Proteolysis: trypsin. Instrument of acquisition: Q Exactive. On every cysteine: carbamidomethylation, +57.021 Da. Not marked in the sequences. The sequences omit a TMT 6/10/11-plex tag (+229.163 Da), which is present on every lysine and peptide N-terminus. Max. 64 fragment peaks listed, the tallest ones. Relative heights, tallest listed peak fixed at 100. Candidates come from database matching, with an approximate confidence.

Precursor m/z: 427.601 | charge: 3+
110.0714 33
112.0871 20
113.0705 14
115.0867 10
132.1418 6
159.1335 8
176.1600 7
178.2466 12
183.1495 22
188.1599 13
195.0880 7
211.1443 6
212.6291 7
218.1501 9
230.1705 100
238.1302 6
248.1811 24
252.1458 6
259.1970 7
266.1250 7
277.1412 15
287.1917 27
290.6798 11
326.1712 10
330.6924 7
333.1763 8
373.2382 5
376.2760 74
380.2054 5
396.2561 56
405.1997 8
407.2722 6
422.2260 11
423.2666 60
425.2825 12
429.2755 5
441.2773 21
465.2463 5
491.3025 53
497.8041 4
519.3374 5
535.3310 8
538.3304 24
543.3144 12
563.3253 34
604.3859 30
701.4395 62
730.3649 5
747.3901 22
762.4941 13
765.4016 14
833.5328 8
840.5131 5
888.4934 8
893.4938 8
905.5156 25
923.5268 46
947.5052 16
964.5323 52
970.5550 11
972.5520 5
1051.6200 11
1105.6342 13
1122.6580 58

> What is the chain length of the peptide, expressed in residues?
Residues: 7.

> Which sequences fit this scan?
GHRPLDK
Estimated probability: 0.99
Alternatives: none close

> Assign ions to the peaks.
230.1705 [tag ion], 376.2760 [y1], 701.4395 [y4], 396.2561 [a2], 491.3025 [y2], 563.3253 [b3-NH3], 110.0714 [imm H], 604.3859 [y3], 287.1917 [b1], 905.5156 [b6], 112.0871 [imm R-NH3], 290.6798 [b3(2+)], 326.1712 [internal PLD], 888.4934 [b6-NH3], 212.6291 [b2(2+)], 330.6924 [b4-NH3(2+)], 259.1970 [a1], 429.2755 [y5(2+)], 840.5131 [y5-NH3], 497.8041 [y6(2+)]

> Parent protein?
Fibrinogen beta chain (FGB, P02675), residues 45 to 51.